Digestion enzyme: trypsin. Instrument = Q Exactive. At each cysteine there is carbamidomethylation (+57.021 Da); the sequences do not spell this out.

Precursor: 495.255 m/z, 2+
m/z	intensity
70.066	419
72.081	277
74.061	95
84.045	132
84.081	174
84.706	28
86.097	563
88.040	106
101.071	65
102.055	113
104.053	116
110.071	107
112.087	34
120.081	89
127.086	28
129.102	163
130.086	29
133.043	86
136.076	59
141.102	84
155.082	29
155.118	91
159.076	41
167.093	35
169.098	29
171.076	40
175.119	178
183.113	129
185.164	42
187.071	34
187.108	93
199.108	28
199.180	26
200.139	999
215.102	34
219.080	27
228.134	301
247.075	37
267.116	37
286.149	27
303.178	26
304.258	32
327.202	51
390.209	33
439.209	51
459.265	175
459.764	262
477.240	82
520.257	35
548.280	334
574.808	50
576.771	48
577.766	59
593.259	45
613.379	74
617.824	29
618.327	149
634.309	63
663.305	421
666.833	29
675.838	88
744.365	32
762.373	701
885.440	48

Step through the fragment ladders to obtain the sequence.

Precursor record: m/z 495.255 | charge 2+ | neutral mass 988.495 Da.

Reading from the C-terminal end, the y series starts at water plus a proton (19.018):
y1 175.119: +156.101 = R
y2 303.178: +128.059 = Q
y3 390.209: +87.031 = S
y4 477.240: +87.031 = S
y5 548.280: +71.040 = A
y6 663.305: +115.025 = D
y7 762.373: +99.068 = V
From: last y ion; to: whole peptide (MH+); difference: 227.13 = a gap consistent with A + R, or L/I + N, or Q + V

b ladder, read from the N-terminal end, beginning with a proton (1.007):
b2 228.134: +227.127 = a gap consistent with A + R, or L/I + N, or Q + V
b3 327.202: +99.068 = V

That gives (227.127 Da)VDASSQR; these steps do not settle the rest.

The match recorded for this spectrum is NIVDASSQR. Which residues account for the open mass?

NI accounts for the 227.127 gap (calc. 227.127).
Calculated mass 988.494 Da; observed 988.495 Da.

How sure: confident, 99%
Fragment assignments: 72.081 (immonium V) | 84.045 (immonium Q-NH3) | 86.097 (immonium L/I) | 88.040 (immonium D) | 101.071 (immonium Q) | 112.087 (immonium R-NH3) | 159.076 (internal AS) | 175.119 (y1) | 187.071 (internal DA) | 187.108 (internal VD-CO) | 200.139 (a2) | 215.102 (internal VD) | 228.134 (b2) | 286.149 (y2-NH3) | 303.178 (y2) | 327.202 (b3) | 390.209 (y3) | 477.240 (y4) | 548.280 (y5) | 663.305 (y6) | 744.365 (y7-H2O) | 762.373 (y7)